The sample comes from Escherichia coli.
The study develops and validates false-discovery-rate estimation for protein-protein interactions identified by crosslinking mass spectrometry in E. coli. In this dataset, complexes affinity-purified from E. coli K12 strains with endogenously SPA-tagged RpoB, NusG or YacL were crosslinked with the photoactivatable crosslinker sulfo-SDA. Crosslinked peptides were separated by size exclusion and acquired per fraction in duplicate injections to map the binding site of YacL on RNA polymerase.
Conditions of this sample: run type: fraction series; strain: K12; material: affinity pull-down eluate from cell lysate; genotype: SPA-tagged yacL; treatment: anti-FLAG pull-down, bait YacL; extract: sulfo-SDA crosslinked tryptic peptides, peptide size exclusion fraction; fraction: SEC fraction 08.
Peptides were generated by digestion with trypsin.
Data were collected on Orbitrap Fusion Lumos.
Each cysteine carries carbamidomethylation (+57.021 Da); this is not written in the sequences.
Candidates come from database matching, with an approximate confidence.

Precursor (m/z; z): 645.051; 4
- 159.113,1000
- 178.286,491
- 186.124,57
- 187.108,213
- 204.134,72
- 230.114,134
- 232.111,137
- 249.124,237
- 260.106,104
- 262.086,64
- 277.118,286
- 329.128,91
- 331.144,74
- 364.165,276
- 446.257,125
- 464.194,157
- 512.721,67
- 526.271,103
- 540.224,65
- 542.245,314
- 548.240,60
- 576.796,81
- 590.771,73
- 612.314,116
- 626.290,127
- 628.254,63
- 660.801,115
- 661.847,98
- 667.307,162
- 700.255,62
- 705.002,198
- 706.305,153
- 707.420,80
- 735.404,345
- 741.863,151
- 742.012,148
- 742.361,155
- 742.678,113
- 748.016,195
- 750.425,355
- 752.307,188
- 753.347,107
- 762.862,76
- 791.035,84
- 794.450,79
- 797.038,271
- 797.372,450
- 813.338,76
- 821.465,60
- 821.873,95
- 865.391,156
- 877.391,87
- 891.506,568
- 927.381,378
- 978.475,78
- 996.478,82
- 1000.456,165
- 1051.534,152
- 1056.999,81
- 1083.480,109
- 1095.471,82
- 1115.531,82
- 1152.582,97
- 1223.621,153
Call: LCEHCLNPACVATCPSGAIYKR 0.99
Mods: only the fixed ones; Molecular formula: C107H173N33O33S4; Calculated monoisotopic mass: 2576.1756 Da; Backbone bonds with an ion: 13 of 21; Protein match: Respiratory nitrate reductase 1 beta chain (narH, P11349); Neutral mass: 2576.175 Da
Peak assignments:
  329.128 internal PAC
  331.144 internal ACV
  446.257 y8++
  464.194 b7++
  512.721 b8++
  526.271 y9++
  540.224 b4
  548.240 b9++
  576.796 y10++
  612.314 y11++
  628.254 b10++
  661.847 y12++
  700.255 b5
  707.420 y6
  741.863 y13++
  742.361 y13++ isotope
  794.450 y7
  813.338 b6
  891.506 y8
  927.381 b7
  1051.534 y9
  1095.471 b9
  1152.582 y10
  1223.621 y11